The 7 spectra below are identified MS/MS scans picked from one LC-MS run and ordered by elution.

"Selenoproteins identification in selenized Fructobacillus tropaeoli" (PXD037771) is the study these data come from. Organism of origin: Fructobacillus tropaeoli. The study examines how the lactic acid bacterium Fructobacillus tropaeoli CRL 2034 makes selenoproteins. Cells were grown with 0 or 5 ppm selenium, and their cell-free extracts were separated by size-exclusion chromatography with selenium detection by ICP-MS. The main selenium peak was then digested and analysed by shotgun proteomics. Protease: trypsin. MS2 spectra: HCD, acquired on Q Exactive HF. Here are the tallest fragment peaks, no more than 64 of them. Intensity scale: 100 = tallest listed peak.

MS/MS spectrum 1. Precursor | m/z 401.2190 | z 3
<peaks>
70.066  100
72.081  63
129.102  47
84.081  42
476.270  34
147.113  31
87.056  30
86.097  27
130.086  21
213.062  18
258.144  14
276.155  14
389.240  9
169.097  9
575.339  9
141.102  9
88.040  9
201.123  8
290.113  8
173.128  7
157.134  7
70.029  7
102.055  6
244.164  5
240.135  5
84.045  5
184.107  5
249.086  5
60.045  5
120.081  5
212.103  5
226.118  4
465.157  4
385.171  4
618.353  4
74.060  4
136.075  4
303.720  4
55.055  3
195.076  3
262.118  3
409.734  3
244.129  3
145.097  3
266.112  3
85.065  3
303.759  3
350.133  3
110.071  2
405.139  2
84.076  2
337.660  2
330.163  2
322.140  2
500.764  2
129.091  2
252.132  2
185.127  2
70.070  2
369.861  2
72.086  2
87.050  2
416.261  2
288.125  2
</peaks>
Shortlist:
1. NPATDKVSLEK, 99%
Modified residues: none
Elemental formula: C51H88N14O19
Monoisotopic mass: 1200.6350 Da
Mass error: +0.1 ppm
Species: Fructobacillus tropaeoli
Fragment ions: imm. P = 70.066, imm. V = 72.081, y1-18 = 129.102, imm. K-17 = 84.081, y4 = 476.270, y1 = 147.113, a1 = 87.056, imm. L/I = 86.097, y1-17 = 130.086, y2-18 = 258.144, y2 = 276.155, y3 = 389.240, int PA = 169.097, y5 = 575.339, int PA-28 = 141.102, imm. D = 88.040, int SL = 201.123, int SL-28 = 173.128, imm. E = 102.055, imm. E-18 = 84.045, a2 = 184.107, imm. S = 60.045, b2 = 212.103, int PATD = 385.171, y1(2+) = 74.060, b2-17 = 195.076, y7(2+) = 409.734, int DK = 244.129, b3-17 = 266.112, int SLE = 330.163

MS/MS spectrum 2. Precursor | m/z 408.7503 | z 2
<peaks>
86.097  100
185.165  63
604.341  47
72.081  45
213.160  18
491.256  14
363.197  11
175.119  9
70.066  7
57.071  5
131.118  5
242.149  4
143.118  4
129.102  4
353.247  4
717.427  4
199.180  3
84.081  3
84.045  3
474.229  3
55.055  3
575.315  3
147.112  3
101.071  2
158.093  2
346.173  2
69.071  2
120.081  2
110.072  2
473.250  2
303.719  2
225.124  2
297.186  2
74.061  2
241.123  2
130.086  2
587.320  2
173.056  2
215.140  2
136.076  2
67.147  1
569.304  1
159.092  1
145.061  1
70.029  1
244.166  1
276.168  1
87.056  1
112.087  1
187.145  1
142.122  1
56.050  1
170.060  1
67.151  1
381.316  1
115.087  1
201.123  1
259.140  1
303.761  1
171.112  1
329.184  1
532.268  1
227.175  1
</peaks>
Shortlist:
1. VILQSTR, 99%
Modified residues: none
Elemental formula: C35H65N11O11
Monoisotopic mass: 815.4865 Da
Mass error: -0.6 ppm
Species: Fructobacillus tropaeoli
Fragment ions: imm. L/I = 86.097, a2 = 185.165, y5 = 604.341, imm. V = 72.081, b2 = 213.160, y4 = 491.256, y3 = 363.197, y1 = 175.119, int LQ = 242.149, y6 = 717.427, int IL-28 = 199.180, imm. Q-17 = 84.045, y4-17 = 474.229, imm. Q = 101.071, y1-17 = 158.093, y3-17 = 346.173, y4-18 = 473.250, imm. T = 74.061, y5-17 = 587.320, y2 = 276.168, imm. R-17 = 112.087, y2-17 = 259.140, int LQS = 329.184, int IL = 227.175

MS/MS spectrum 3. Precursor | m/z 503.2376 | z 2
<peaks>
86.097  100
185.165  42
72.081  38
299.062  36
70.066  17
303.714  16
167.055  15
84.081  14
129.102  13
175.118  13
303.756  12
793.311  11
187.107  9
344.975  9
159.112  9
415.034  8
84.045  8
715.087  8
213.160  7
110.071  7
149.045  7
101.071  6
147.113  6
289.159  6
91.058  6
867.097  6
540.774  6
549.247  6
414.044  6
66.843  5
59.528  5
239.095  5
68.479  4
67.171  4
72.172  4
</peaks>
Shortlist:
1. LVDEMENR, 95%
Modified residues: none
Elemental formula: C40H68N12O16S
Monoisotopic mass: 1004.4597 Da
Mass error: +0.9 ppm
Fragment ions: imm. L/I = 86.097, a2 = 185.165, imm. V = 72.081, y1 = 175.118, y6 = 793.311, imm. E-18 = 84.045, b2 = 213.160, y2 = 289.159, y4 = 549.247

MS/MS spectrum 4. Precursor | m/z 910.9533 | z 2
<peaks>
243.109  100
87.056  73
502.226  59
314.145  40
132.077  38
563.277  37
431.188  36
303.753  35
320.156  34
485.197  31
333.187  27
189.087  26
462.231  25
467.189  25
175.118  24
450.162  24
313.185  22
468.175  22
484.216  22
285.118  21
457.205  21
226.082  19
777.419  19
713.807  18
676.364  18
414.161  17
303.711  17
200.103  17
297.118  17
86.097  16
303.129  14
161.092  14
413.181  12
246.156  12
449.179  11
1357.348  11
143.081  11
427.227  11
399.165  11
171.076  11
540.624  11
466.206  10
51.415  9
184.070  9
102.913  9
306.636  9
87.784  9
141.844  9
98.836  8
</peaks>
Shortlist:
1. STNQAITNDVTLTESAR, 99%
Modified residues: none
Elemental formula: C73H125N23O31
Monoisotopic mass: 1819.8912 Da
Mass error: +0.5 ppm
Species: Fructobacillus tropaeoli
Fragment ions: int NQ = 243.109, imm. N = 87.056, b5 = 502.226, int NQA = 314.145, y5 = 563.277, b4 = 431.188, b5-17 = 485.197, y3 = 333.187, b2 = 189.087, y4 = 462.231, y1 = 175.118, int QAI = 313.185, b5-18 = 484.216, b3-18 = 285.118, y7 = 777.419, y6 = 676.364, b4-17 = 414.161, int QA = 200.103, imm. L/I = 86.097, b3 = 303.129, a2 = 161.092, b4-18 = 413.181, y2 = 246.156, int NQAI = 427.227, b2-18 = 171.076

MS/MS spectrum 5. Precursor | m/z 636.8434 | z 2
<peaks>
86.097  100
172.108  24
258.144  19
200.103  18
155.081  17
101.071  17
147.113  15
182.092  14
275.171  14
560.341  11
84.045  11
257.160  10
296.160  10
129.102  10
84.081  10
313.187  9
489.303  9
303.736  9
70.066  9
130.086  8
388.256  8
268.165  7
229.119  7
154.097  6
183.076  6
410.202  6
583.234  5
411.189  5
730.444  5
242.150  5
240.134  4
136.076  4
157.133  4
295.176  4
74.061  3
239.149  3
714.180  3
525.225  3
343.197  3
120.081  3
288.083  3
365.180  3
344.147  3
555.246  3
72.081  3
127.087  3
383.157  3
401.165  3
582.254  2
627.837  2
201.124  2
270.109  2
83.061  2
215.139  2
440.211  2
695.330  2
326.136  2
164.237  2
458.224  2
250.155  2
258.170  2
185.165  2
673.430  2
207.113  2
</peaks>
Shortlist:
1. QALDDGLATIQK, 99%
Modified residues: none
Elemental formula: C54H93N15O20
Monoisotopic mass: 1271.6721 Da
Mass error: +0.1 ppm
Species: Fructobacillus tropaeoli
Fragment ions: imm. L/I = 86.097, a2 = 172.108, y2-17 = 258.144, b2 = 200.103, a1 = 101.071, y1 = 147.113, b2-18 = 182.092, y2 = 275.171, y5 = 560.341, imm. Q-17 = 84.045, y2-18 = 257.160, b3-17 = 296.160, y1-18 = 129.102, imm. K-17 = 84.081, b3 = 313.187, y4 = 489.303, y1-17 = 130.086, y3 = 388.256, int LD = 229.119, b2-17 = 183.076, b4-18 = 410.202, b6-17 = 583.234, b4-17 = 411.189, y7 = 730.444, int IQ = 242.150, b3-18 = 295.176, imm. T = 74.061, b5-18 = 525.225, int TIQ = 343.197, int DDG = 288.083, int LDD = 344.147, int LDDG = 401.165, b6-18 = 582.254, parent-18(2+) = 627.837, int LD-28 = 201.124, int TI = 215.139, b7-18 = 695.330, y6 = 673.430

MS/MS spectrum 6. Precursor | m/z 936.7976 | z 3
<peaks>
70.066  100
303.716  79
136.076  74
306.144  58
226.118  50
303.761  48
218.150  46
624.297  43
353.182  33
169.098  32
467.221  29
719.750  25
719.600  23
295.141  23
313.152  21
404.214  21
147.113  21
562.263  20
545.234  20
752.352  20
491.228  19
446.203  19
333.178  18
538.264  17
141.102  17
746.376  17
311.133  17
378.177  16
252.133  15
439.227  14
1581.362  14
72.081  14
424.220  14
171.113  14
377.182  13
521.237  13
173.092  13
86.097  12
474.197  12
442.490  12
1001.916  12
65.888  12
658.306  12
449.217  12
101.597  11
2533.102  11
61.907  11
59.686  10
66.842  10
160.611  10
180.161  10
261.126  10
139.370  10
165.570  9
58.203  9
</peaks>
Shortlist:
1. AAYANALANPTATAPAGSTAATVQGYADAK, 90%
Modified residues: none
Elemental formula: C121H190N34O43
Monoisotopic mass: 2807.3726 Da
Mass error: -0.6 ppm
Species: Fructobacillus tropaeoli
Fragment ions: imm. P = 70.066, imm. Y = 136.076, b3 = 306.144, int PAG = 226.118, y2 = 218.150, y6 = 624.297, int AP = 169.098, int NPT-18 = 295.141, int NPT = 313.152, y4 = 404.214, y1 = 147.113, b6 = 562.263, b6-17 = 545.234, y7 = 752.352, b5 = 491.228, y3 = 333.178, int AP-28 = 141.102, b8 = 746.376, imm. V = 72.081, b4 = 377.182, int TA = 173.092, imm. L/I = 86.097, b5-17 = 474.197

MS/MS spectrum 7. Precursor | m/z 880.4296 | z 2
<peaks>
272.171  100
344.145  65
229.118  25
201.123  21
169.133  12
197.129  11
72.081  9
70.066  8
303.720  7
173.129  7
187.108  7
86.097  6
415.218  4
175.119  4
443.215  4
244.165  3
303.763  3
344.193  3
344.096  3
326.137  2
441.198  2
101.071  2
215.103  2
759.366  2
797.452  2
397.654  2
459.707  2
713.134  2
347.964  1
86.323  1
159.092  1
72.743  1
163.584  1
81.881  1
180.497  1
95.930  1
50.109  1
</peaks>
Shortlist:
1. DLDVPVFSQGTDVDPR, 90%
Modified residues: none
Elemental formula: C76H118N20O28
Monoisotopic mass: 1758.8424 Da
Mass error: +1.3 ppm
Species: Fructobacillus tropaeoli
Fragment ions: y2 = 272.171, b3 = 344.145, b2 = 229.118, a2 = 201.123, int VP-28 = 169.133, int VP = 197.129, imm. V = 72.081, imm. P = 70.066, int DV-28 = 187.108, imm. L/I = 86.097, a4 = 415.218, y1 = 175.119, b4 = 443.215, b3-18 = 326.137, imm. Q = 101.071, int DV = 215.103, y7 = 759.366